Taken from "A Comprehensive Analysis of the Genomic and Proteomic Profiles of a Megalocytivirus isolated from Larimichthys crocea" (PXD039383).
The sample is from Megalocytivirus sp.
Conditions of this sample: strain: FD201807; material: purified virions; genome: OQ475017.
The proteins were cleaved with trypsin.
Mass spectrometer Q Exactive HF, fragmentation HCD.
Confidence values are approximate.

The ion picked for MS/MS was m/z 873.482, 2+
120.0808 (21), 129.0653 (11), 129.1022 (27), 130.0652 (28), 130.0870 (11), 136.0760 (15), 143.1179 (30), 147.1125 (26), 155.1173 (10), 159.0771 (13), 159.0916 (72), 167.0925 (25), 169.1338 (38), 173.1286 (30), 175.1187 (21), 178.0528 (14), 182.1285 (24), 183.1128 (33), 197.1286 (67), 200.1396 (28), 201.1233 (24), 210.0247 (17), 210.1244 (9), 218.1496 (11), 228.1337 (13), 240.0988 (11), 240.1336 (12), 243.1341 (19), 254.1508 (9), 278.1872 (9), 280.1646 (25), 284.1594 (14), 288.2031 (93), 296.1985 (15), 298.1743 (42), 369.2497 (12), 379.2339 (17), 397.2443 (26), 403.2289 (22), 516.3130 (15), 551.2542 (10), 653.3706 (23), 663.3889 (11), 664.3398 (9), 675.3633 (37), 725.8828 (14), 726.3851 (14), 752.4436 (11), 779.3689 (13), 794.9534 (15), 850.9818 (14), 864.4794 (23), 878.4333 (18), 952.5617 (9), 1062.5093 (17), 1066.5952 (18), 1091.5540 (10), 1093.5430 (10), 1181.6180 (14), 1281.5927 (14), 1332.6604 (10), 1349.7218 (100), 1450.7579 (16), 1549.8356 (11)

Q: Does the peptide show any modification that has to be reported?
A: No, there is none to report.

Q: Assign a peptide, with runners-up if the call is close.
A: VPVTPADNSLVHLDLR (very strong)

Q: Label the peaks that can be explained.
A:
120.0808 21 ?
129.0653 11 ?
129.1022 27 ?
130.0652 28 ?
130.0870 11 ?
136.0760 15 ?
143.1179 30 ?
147.1125 26 ?
155.1173 10 ?
159.0771 13 ?
159.0916 72 ?
167.0925 25 ?
169.1338 38 a2
173.1286 30 int VT-CO
175.1187 21 y1
178.0528 14 ?
182.1285 24 ?
183.1128 33 int VT-H2O
197.1286 67 b2
200.1396 28 ?
201.1233 24 int VT
210.0247 17 ?
210.1244 9 ?
218.1496 11 ?
228.1337 13 ?
240.0988 11 ?
240.1336 12 ?
243.1341 19 ?
254.1508 9 ?
278.1872 9 b3-H2O
280.1646 25 int PVT-H2O
284.1594 14 ?
288.2031 93 y2
296.1985 15 b3
298.1743 42 int PVT
369.2497 12 a4
379.2339 17 b4-H2O
397.2443 26 b4
403.2289 22 y3
516.3130 15 y4
551.2542 10 ?
653.3706 23 y5
663.3889 11 ?
664.3398 9 ?
675.3633 37 y12 2+
725.8828 14 y13 2+
726.3851 14 y13 2+ iso1
752.4436 11 y6
779.3689 13 ?
794.9534 15 ?
850.9818 14 ?
864.4794 23 parent-H2O 2+
878.4333 18 ?
952.5617 9 y8
1062.5093 17 ?
1066.5952 18 y9
1091.5540 10 ?
1093.5430 10 ?
1181.6180 14 y10
1281.5927 14 ?
1332.6604 10 ?
1349.7218 100 y12
1450.7579 16 y13
1549.8356 11 y14